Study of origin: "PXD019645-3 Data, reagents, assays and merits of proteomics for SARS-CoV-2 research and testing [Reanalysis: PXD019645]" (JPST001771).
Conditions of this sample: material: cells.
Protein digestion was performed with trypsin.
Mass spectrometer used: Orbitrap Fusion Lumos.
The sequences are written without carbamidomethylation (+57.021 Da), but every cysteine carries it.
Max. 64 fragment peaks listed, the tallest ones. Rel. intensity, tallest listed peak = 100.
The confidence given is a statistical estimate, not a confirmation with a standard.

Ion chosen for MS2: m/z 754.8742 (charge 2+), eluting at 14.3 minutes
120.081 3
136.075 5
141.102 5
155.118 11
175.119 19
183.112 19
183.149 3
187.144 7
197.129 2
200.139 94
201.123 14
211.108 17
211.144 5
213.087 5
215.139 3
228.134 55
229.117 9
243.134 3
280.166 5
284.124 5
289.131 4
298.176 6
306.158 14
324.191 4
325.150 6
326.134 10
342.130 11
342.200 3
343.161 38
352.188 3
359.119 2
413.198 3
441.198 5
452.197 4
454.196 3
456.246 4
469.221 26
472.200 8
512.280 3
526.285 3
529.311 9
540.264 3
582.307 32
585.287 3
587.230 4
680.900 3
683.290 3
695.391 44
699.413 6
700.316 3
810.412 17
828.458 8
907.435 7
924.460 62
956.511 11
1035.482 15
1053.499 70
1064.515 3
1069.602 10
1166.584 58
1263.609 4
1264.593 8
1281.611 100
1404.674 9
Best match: NLDLENDILYMR, secure, 99%
PTMs: none; Elemental formula: C65H105N17O22S; Calculated mass: 1507.7341 Da; Precursor mass error: -0.2 ppm; Explained intensity: 81%; Residues whose order the peaks leave open: N1-L2
Peak annotations:
1281.61 → y10+
200.14 → a2+
1053.50 → y8+
924.46 → y7+
1166.58 → y9+
228.13 → b2+
695.39 → y5+
343.16 → b3+
582.31 → y4+
469.22 → y3+
175.12 → y1+
810.41 → y6+
211.11 → b2-NH3+
1035.48 → y8-H2O+
201.12 → internal-LD-CO
306.16 → y2+
326.13 → b3-NH3+
229.12 → internal-LD
1264.59 → y10-NH3+
472.20 → internal-DLEN
907.44 → y7-NH3+
325.15 → b3-H2O+
136.08 → imm. Y
452.20 → y3-NH3+
289.13 → y2-NH3+
1263.61 → y10-H2O+
456.25 → b4+
215.14 → internal-LE-CO
243.13 → internal-LE
342.20 → internal-LDL
585.29 → b5+
359.12 → internal-END